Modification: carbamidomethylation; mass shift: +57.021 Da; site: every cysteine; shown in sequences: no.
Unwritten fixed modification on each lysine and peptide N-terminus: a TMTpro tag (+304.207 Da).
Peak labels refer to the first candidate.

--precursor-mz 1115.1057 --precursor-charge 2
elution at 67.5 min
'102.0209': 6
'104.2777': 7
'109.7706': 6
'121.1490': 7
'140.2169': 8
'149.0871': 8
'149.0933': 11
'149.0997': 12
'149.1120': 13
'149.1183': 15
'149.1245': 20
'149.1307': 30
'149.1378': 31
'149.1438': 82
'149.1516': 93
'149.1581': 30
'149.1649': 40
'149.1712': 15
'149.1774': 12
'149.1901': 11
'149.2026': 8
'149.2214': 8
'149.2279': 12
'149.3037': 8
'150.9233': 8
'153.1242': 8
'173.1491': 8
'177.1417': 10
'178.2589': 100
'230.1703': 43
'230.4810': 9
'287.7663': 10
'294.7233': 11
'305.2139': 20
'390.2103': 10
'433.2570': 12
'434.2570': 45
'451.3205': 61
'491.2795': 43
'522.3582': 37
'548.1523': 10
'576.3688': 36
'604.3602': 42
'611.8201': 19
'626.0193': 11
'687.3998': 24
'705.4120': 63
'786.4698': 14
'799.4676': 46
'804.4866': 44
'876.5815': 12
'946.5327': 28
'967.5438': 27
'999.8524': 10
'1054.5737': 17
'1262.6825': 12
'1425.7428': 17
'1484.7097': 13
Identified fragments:
- y1 +K, 451.3205
- y2 +A, 522.3582
- y5 +GGY, 799.4676
- y6 +F, 946.5327
- y9 +STQ, 1262.6825
- y10 +Y, 1425.7428
- b1 +E, 434.2570
- b2 +G, 491.2795
- b3 +I, 604.3602
- b4 +T, 705.4120
- b5 +V, 804.4866
- b6 +Y, 967.5438
- b7 +S, 1054.5737
- b4-H2O, 687.3998
- b5-H2O, 786.4698
- a3, 576.3688
- intact tag, 305.2139
Best hit: EGITVYSTQFGGYAK
Confidence: very high
Matched intensity: 42%; Cleavages seen: 11 of 14; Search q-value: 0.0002; Source protein: Heme-binding protein 1 (Hebp1, Q9R257); Protein's organism: Mus musculus; Precursor neutral mass: 2228.197 Da; Residues whose order the peaks leave open: T8-Q9, G11-Y13

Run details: Sample: Mus musculus. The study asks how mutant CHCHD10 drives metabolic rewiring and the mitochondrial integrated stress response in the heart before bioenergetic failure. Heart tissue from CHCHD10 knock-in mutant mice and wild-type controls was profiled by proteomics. Sample details: material: heart. Protease for the digest: trypsin. MS instrument: Orbitrap Fusion Lumos | fragmentation: HCD.